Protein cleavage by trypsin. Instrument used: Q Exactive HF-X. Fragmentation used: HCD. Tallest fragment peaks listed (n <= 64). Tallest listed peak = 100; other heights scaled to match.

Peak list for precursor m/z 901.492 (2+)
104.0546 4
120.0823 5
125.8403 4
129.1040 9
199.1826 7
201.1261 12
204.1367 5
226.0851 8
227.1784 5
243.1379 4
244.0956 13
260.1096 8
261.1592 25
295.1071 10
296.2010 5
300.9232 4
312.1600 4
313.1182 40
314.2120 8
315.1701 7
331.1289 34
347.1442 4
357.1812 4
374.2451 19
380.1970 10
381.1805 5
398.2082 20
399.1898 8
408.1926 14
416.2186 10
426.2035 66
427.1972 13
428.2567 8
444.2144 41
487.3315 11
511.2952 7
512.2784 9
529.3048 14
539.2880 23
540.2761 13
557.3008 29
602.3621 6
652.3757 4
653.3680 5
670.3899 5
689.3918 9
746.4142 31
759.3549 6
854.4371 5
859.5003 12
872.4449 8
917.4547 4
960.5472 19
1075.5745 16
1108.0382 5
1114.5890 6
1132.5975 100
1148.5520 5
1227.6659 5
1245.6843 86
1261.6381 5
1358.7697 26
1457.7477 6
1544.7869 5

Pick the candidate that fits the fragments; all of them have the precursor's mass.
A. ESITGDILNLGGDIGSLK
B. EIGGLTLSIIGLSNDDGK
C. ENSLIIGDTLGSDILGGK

Answer: C
Series b and y, matched ions: 3 for A, 3 for B and 18 for C.

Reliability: 99%
Annotation: 129.10 is y1-H2O | 199.18 is internal LI-CO | 201.13 is internal SL | 204.14 is y2 | 226.09 is b2-H2O | 227.18 is internal LI | 244.10 is b2 | 261.16 is y3 | 296.20 is internal SLI-H2O | 313.12 is b3-H2O | 314.21 is internal SLI | 315.17 is internal NSL | 331.13 is b3 | 374.25 is y4 | 416.22 is a4 | 426.20 is b4-H2O | 428.26 is internal NSLI | 444.21 is b4 | 487.33 is y5 | 529.30 is a5 | 539.29 is b5-H2O | 540.28 is b5-NH3 | 557.30 is b5 | 602.36 is y6 | 652.38 is b6-H2O | 670.39 is b6 | 689.39 is y7 | 746.41 is y8 | 859.50 is y9 | 960.55 is y10 | 1075.57 is y11 | 1114.59 is y12-H2O | 1132.60 is y12 | 1227.67 is y13-H2O | 1245.68 is y13 | 1358.77 is y14
Likely co-fragmented peptide: MQSPVLDELETEIGDK, charge 2, m/z 902.45; its peaks: 260.11 is b2 | 347.14 is b3 | 1148.55 is y10 | 1261.64 is y11 | 1457.75 is y13 | 1544.79 is y14